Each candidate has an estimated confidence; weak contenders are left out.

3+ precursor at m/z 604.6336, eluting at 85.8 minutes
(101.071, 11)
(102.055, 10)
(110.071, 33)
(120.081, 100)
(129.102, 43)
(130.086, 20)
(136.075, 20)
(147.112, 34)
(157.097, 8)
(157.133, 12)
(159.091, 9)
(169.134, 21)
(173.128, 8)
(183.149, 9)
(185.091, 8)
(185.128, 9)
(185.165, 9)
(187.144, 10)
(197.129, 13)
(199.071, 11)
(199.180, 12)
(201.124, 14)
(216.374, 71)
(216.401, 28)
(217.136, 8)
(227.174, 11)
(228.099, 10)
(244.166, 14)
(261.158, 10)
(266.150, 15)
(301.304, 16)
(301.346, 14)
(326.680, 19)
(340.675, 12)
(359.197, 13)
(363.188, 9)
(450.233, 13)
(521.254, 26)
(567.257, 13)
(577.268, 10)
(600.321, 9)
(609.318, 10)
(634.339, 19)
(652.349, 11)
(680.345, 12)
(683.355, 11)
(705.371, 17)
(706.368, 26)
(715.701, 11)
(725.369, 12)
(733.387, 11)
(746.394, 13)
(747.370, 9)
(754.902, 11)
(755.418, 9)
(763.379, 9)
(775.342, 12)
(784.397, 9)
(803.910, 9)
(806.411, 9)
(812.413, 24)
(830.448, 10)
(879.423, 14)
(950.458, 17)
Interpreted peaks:
y1 +K	147.11
y3 +SE	363.19
y5 +SA	521.25
y6 +I	634.34
y7 +A	705.37
y9 +CA	879.42
y10 +A	950.46
y13^2 +APV	609.32
y15^2 +PP	706.37
y1-H2O	129.10
y1-NH3	130.09
b2-H2O	199.07
b6-H2O	577.27
a1	102.06
internal PPA	266.15
internal PSPPA	450.23
First choice: (ac)-SSPSPPAPVACAAISASEK
Assignment confidence: high
Could also be: none found
PTMs: acetylation on the N-terminus
Calculated monoisotopic mass: 1810.8771 Da
Intensity explained: 28%
Backbone bonds with an ion: 9 of 18
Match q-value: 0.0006
Organism: Mus musculus
Stretches of unproven order: S1-S4, A7-V9, C11-A12, S15-A16, S17-E18

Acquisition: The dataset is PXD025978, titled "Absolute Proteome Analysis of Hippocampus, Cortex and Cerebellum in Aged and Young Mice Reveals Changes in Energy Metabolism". Derived from Mus musculus. Conditions of this sample: strain: C57BL/10J; extract: SDS lysate, MED FASP LysC and trypsin digest. The proteins were cleaved with trypsin. How were the spectra acquired? On Q Exactive HF, using HCD.